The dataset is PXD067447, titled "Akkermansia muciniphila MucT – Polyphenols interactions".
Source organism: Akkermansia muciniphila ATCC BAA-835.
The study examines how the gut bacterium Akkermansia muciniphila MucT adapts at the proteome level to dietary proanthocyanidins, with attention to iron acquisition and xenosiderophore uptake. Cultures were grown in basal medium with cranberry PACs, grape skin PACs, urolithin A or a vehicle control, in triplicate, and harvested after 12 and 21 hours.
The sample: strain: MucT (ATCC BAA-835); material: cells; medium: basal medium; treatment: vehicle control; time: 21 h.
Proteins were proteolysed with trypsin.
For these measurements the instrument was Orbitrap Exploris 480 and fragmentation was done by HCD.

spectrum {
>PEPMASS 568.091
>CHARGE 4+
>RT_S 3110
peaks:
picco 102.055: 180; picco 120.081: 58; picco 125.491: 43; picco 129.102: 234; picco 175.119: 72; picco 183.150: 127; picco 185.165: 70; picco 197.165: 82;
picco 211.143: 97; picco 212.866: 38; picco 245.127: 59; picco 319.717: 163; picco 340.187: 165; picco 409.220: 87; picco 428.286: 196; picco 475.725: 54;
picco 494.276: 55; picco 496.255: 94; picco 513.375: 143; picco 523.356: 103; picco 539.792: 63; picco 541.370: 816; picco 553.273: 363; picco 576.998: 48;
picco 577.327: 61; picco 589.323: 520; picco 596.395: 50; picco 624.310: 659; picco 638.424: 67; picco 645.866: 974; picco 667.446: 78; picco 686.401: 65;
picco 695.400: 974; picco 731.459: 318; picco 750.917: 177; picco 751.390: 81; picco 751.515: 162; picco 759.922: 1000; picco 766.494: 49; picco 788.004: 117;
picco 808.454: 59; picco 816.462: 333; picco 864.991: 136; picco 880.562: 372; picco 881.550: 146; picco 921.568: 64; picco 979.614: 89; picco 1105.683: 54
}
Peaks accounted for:
175.119	y1
409.220	y3
496.255	y4
553.273	y5
624.310	y6
539.792	y10++
589.323	y11++
645.866	y12++
695.400	y13++
759.922	y14++
816.462	y15++
864.991	y16++
576.998	y16+++
428.286	b4
541.370	b5
638.424	b6
319.717	b6++
751.515	b7
979.614	b9
596.395	b11++
731.459	b13++
788.004	b14++
245.127	y2-NH3
686.401	y13-H2O++
750.917	y14-H2O++
211.143	b2-NH3
523.356	b5-H2O
513.375	a5
340.187	int(PLE)
102.055	imm. E
120.081	imm. F
Likeliest peptide: KVSILPLEVIVRNIAAGSFSR
Conf.: 0.99
Other candidates: n/a
Monoisotopic mass: 2268.3318 Da | Protein match: Phosphoribosylaminoimidazole-succinocarboxamide synthase (purC, B2UP00) | Species: Akkermansia muciniphila | Measured neutral mass: 2268.335 Da | Order taken from the database: K1-I4, R12-N13, F19-S20